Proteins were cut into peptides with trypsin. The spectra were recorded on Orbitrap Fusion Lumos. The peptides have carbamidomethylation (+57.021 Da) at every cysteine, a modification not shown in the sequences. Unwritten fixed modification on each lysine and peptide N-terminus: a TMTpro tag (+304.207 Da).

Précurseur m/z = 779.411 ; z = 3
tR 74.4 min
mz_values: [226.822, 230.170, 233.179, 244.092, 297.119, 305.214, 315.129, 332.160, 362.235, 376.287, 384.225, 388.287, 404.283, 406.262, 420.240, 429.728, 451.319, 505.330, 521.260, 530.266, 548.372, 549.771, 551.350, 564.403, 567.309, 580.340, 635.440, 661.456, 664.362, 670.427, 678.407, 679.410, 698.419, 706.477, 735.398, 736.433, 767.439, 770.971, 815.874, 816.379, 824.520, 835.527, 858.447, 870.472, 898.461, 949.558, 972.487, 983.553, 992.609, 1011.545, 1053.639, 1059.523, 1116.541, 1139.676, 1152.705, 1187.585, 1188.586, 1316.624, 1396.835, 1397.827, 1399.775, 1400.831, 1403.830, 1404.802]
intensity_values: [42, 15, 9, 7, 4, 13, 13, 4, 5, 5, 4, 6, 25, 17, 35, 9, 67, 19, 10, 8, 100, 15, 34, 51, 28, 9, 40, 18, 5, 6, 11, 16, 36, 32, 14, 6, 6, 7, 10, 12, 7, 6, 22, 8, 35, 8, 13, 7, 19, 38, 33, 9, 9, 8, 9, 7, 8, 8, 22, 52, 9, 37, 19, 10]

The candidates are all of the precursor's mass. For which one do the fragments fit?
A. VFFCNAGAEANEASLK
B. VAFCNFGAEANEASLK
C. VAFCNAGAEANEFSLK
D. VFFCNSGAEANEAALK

Best fit: D
Matched b and y fragment ions: 7 for A, 3 for B, 3 for C and 15 for D.

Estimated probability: 0.99
Explained peaks:
m/z 297.119: int(EAN-H2O)
m/z 305.214: cleaved tag
m/z 315.129: int(EAN)
m/z 376.287: a1
m/z 404.283: b1
m/z 451.319: y1
m/z 551.350: b2
m/z 564.403: y2
m/z 635.440: y3
m/z 670.427: a3
m/z 698.419: b3
m/z 706.477: y4
m/z 835.527: y5
m/z 858.447: b4
m/z 949.558: y6
m/z 972.487: b5
m/z 1059.523: b6
m/z 1116.541: b7
m/z 1187.585: b8
m/z 1188.586: b8 13C
m/z 1316.624: b9
Looks chimeric with: DFPAYLPK, 2+, precursor 779.96. Ions: y2 548.372, b2 567.309, y3 661.456, b3 664.362, b4 735.398, y4 824.520, b5 898.461, y6 992.609, b6 1011.545, y7 1139.676